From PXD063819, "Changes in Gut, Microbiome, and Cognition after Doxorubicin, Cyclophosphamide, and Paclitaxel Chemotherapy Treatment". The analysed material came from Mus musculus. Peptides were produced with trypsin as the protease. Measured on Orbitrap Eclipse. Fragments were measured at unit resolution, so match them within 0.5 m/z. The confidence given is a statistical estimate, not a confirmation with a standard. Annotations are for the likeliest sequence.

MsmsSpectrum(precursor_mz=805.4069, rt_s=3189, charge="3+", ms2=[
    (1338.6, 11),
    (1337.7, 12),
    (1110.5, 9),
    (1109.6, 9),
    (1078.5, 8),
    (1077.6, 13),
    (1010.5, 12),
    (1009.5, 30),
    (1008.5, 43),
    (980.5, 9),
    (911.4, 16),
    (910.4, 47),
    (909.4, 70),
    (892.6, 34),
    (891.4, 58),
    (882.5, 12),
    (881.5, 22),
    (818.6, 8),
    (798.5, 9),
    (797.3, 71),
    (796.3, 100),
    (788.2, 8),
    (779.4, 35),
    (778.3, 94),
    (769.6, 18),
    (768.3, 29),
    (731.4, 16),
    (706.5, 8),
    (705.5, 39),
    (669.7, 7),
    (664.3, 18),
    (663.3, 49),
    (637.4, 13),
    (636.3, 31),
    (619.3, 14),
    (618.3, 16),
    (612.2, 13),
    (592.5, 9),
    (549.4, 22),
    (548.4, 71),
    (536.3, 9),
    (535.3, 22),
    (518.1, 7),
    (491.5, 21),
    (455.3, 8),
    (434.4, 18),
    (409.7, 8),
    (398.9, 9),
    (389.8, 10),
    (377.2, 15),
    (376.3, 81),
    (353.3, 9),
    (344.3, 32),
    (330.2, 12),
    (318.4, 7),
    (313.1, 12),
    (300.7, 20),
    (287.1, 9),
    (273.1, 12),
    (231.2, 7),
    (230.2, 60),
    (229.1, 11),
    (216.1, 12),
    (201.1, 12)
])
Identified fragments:
| m/z | ion |
|---|---|
| 376.3 | y1 +K[+229.1629] |
| 548.4 | y3 +GD |
| 663.3 | y4 +D |
| 778.3 | y5 +D |
| 389.8 | y5 2+ |
| 891.4 | y6 +L |
| 1077.6 | y7 +W |
| 287.1 | b1 +[+229.1629]-G |
| 434.4 | b2 +F |
| 535.3 | b3 +T |
| 636.3 | b4 +T |
| 796.3 | b5 +C[+57.0215] |
| 909.4 | b6 +I |
| 455.3 | b6 2+ |
| 1008.5 | b7 +V |
| 1109.6 | b8 +T |
| 612.2 | b9 2+ +N |
| 1337.7 | b10 +N |
| 669.7 | b10 2+ |
| 618.3 | b4-H2O |
| 768.3 | a5 |
| 980.5 | a7 |
| 377.2 | y1 13C |
| 536.3 | b3 13C |
| 549.4 | y3 13C |
| 637.4 | b4 13C |
| 664.3 | y4 13C |
| 779.4 | y5 13C |
| 892.6 | y6 13C |
| 910.4 | b6 13C |
| 1009.5 | b7 13C |
| 1078.5 | y7 13C |
| 1338.6 | b10 13C |
Putative peptide: [+229.1629]-GFTTC[+57.0215]IVTNNWLDDGDK[+229.1629], 0.99
Calculated monoisotopic mass: 2413.1990 Da
Mass error: -0.0 ppm
Intensity explained: 66%
Bond coverage: 15 of 16
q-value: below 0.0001
Organism: Mus musculus
Observed mass: 2413.199 Da
Order taken from the database: G15-D16